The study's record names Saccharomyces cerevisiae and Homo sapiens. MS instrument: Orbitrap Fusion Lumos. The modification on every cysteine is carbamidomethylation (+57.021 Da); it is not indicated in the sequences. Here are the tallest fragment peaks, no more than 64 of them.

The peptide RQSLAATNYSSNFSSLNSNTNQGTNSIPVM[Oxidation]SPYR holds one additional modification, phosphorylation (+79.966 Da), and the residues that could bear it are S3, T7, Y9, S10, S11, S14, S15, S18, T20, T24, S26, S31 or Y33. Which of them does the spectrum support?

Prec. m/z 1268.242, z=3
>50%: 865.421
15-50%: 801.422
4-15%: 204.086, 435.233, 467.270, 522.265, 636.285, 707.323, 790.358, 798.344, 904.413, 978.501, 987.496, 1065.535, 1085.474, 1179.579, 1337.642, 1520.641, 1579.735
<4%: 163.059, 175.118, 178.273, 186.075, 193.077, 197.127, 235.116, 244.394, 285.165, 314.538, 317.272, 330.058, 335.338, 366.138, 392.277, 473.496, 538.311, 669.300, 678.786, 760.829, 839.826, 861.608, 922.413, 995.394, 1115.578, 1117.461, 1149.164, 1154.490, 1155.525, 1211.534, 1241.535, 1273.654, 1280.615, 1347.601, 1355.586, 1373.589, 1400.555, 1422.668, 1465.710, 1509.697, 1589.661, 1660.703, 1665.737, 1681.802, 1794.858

Supporting ion data: b5+ at 636.285 and b6+ at 707.323. Fit: S3, not T7. Localization to S3 is in line with b5+ at 636.285, b6+ at 707.323 and b8+ at 922.413; localization to Y9 is not. The evidence from b5+ at 636.285, b6+ at 707.323 and b9+ at 1085.474 fits S3 and not S10. The site turns out to be S3: RQS[Phospho]LAATNYSSNFSSLNSNTNQGTNSIPVM[Oxidation]SPYR.

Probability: 99%
Marked peaks: 175.118 y1+ | 197.127 int. PV | 285.165 b2+ | 435.233 y3+ | 467.270 b4-H3PO4+ | 522.265 y4+ | 538.311 b5-H3PO4+ | 636.285 b5+ | 669.300 y5+ | 678.786 b12-NH3++ | 707.323 b6+ | 760.829 b13++ | 801.422 y7-CH4SO+ | 865.421 y7+ | 904.413 b16++ | 922.413 b8+ | 978.501 y8+ | 987.496 b9-H3PO4+ | 1065.535 y9+ | 1085.474 b9+ | 1115.578 y10-CH4SO+ | 1154.490 b10-H2O+ | 1179.579 y10+ | 1241.535 b11-H2O+ | 1273.654 y12-CH4SO+ | 1280.615 y11+ | 1337.642 y12+ | 1355.586 b12-H2O+ | 1373.589 b12+ | 1422.668 b13-H3PO4+ | 1465.710 y13+ | 1509.697 b14-H3PO4+ | 1520.641 b13+ | 1579.735 y14+ | 1589.661 b14-H2O+ | 1794.858 y16+